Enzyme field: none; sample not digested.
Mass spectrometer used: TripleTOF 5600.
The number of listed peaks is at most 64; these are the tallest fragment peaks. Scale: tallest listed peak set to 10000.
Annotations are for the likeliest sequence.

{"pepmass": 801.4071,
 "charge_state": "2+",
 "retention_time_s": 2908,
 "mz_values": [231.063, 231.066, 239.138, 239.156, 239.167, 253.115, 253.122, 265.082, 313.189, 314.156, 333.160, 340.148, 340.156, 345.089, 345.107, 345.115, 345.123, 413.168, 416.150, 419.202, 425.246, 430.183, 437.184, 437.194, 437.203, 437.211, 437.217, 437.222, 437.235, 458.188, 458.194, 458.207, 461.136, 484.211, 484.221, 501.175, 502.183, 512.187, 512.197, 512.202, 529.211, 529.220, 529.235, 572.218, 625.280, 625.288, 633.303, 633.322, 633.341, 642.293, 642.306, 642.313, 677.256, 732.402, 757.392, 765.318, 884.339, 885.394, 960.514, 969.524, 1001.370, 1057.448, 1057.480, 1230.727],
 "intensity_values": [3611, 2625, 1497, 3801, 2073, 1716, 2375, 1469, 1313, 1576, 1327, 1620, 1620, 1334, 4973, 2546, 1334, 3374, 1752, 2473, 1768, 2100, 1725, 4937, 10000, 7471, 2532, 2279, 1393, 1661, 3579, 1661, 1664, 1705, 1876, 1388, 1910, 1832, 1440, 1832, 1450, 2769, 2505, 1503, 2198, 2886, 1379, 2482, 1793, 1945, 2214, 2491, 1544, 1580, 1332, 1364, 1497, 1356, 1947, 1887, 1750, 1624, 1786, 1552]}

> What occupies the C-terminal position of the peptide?
Residue: serine (S).

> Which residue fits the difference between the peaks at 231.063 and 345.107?
It works out to 114.044, which fits asparagine (N) (residue mass 114.043).

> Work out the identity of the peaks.
- 253.12: y2 +FS
- 340.15: y3 +S
- 437.20: y4 +P
- 633.32: y6 +PV
- 732.40: y7 +V
- 960.51: y9 +ID
- 231.06: b2 +DD
- 345.11: b3 +N
- 458.19: b4 +I
- 529.22: b5 +A
- 642.31: b6 +I
- 512.20: b5-NH3
- 625.28: b6-NH3

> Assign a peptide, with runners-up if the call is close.
DDNIAIIDVPVPSFS
Match confidence: confident, 99%

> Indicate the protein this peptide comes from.
Integral membrane protein 2A (ITM2A, O43736), residues 120 to 134.